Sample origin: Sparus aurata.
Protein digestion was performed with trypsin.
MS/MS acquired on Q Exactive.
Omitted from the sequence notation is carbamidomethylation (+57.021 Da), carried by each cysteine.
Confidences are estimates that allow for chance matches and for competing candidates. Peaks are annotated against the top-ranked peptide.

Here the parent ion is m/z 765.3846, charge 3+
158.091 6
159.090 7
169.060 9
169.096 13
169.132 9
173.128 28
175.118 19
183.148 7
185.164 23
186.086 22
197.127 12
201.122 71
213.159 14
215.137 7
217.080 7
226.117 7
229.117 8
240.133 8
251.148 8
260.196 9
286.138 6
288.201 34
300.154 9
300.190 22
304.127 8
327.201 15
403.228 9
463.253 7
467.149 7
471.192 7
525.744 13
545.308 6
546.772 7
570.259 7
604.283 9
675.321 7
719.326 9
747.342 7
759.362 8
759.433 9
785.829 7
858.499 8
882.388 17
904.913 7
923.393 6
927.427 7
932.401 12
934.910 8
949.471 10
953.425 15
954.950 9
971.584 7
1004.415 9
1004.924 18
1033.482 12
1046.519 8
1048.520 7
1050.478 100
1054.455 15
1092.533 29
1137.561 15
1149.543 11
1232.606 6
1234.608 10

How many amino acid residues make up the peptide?
The peptide is 20 residues long.

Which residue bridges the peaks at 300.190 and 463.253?
A residue mass of 163.063, that of tyrosine (Y), matches the observed gap of 163.063.

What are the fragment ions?
158.091 y1-NH3
169.096 PA internal
169.132 VP-CO internal
173.128 a2
175.118 y1
185.164 LV-CO internal
197.127 VP internal
201.122 b2
213.159 LV internal
229.117 DL internal
288.201 y2
300.190 b3
327.201 QVV internal
403.228 y3
463.253 b4
471.192 NNNQ internal
525.744 y9++
719.326 y6
882.388 y7
953.425 y8
1046.519 b9
1050.478 y9
1149.543 y10

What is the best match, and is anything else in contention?
#1 SLVYINNNQVVPAYSNDDLR [0.99]

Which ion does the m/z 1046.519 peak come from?
The ion b9 gives the peak at m/z 1046.519; it corresponds to the first 9 residues (SLVYINNNQ), charge 1+.

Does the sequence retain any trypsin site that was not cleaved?
None.

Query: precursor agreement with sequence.
A theoretical m/z of 765.3852 puts the error at -0.8 ppm.